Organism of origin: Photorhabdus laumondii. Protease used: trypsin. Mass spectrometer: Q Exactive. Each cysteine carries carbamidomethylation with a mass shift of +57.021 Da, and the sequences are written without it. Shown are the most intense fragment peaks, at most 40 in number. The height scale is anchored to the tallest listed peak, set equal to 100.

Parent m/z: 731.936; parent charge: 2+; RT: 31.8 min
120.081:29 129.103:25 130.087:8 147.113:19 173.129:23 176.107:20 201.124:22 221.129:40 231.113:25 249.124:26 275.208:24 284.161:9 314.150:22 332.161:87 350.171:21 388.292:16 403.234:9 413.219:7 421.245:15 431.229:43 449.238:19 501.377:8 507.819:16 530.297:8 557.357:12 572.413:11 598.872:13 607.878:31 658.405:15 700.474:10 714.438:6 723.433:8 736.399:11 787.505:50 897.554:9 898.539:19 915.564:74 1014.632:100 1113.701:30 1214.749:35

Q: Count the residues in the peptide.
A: Its length is 13 residues.

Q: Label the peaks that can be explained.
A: 147.113 = y1 +K, 275.208 = y2 +K, 388.292 = y3 +L, 501.377 = y4 +L, 572.413 = y5 +A, 700.474 = y6 +Q, 787.505 = y7 +S, 915.564 = y8 +Q, 1014.632 = y9 +V, 507.819 = y9²⁺, 1113.701 = y10 +V, 557.357 = y10²⁺, 1214.749 = y11 +T, 607.878 = y11²⁺, 658.405 = y12²⁺ +T, 249.124 = b2 +FT, 350.171 = b3 +T, 449.238 = b4 +V, 129.103 = y1-H2O, 130.087 = y1-NH3, 897.554 = y8-H2O, 898.539 = y8-NH3, 598.872 = y11-H2O²⁺, 231.113 = b2-H2O, 332.161 = b3-H2O, 431.229 = b4-H2O, 530.297 = b5-H2O, 221.129 = a2, 421.245 = a4, 173.129 = internal TV-CO, 201.124 = internal TV, 120.081 = imm F

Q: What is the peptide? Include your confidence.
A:
1. FTTVVQSQALLKK | 0.99

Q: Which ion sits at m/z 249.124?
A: At m/z 249.124 the ion is b2, which denotes the first 2 residues (FT), charge 1+.

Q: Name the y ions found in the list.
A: y1, y2, y3, y4, y5, y6, y7, y8, y9, y10, y11 and y12.